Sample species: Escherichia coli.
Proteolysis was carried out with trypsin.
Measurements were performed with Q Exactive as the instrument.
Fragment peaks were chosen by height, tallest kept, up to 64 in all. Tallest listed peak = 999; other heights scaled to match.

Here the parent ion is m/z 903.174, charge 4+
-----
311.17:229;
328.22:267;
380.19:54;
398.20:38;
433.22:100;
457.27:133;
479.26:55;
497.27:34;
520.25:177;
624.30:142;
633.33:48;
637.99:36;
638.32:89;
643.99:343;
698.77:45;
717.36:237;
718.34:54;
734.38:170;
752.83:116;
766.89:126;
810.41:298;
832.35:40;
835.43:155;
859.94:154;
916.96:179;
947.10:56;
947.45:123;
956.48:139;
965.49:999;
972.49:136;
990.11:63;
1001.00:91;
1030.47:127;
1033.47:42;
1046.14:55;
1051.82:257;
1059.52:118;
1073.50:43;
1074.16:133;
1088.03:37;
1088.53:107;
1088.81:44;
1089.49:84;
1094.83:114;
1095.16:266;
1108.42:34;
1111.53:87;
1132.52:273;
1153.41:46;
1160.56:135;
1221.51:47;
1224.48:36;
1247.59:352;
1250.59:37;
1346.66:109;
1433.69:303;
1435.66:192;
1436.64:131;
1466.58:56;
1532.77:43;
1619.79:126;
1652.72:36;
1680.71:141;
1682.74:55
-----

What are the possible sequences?
1. TLLEGEESRM[Oxidation]SGEC[Propionamide]APNVSVSVSTSHTTISGGGSR	high

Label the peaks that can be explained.
433.22 is y5, 520.25 is y6, 633.33 is y7, 734.38 is y8, 835.43 is y9, 972.49 is y10, 1059.52 is y11, 1160.56 is y12, 1247.59 is y13, 624.30 is y13(2+), 1346.66 is y14, 1433.69 is y15, 717.36 is y15(2+), 1532.77 is y16, 766.89 is y16(2+), 1619.79 is y17, 810.41 is y17(2+), 859.94 is y18(2+), 916.96 is y19(2+), 965.49 is y20(2+), 643.99 is y20(3+), 1001.00 is y21(2+), 1088.03 is y22(2+), 1051.82 is y31(3+), 1094.83 is y32(3+), 328.22 is b3, 457.27 is b4, 1680.71 is b15, 1132.52 is b21(2+), 956.48 is y20-18(2+), 832.35 is b15-17(2+), 1652.72 is a15, 311.17 is internal-PNV, 398.20 is internal-PNVS, 497.27 is internal-PNVSV, 1095.16 is y32(3+)+i

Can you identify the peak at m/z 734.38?
It is y8 at m/z 734.38: the last 8 residues (TISGGGSR), charge 1+.

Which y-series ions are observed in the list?
y5, y6, y7, y8, y9, y10, y11, y12, y13, y14, y15, y16, y17, y18, y19, y20, y21, y22, y31 and y32.

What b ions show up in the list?
b3, b4, b15 and b21.